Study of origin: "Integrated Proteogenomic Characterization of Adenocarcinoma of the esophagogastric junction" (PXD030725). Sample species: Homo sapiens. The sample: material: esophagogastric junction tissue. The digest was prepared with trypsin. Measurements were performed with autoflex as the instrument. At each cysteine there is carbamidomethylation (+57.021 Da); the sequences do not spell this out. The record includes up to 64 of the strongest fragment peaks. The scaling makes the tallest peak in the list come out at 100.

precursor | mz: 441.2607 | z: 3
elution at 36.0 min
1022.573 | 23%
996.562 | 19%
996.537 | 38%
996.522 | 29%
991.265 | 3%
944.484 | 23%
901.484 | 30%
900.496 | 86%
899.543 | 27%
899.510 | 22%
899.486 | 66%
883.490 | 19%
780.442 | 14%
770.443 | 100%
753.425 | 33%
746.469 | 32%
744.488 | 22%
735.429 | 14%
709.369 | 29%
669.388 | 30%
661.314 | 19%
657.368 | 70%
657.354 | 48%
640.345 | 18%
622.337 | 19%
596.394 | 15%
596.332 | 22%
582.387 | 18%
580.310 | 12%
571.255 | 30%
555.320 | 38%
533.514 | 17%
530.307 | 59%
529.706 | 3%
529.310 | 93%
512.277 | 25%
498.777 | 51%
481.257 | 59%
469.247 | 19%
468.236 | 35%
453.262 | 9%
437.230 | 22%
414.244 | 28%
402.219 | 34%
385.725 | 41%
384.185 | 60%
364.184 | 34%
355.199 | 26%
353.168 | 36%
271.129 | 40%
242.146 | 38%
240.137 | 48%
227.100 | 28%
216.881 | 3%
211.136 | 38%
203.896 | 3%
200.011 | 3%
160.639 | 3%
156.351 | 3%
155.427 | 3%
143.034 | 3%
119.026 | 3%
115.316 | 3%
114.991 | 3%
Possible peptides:
1) VILPEIQKPER 0.99
Modifications: none; Formula: C60H104N16O17; Share of listed intensity explained: 34%; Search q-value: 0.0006; Species: Homo sapiens; Neutral mass: 1320.760 Da
Fragment matches:
- y3-NH3, 384.185
- y6++, 385.725
- y8++, 498.777
- y4-NH3, 512.277
- y4, 529.310
- y9++, 555.320
- y5-NH3, 640.345
- y5, 657.368
- y6-NH3, 753.425
- y6, 770.443
- y7, 899.486
- y8, 996.537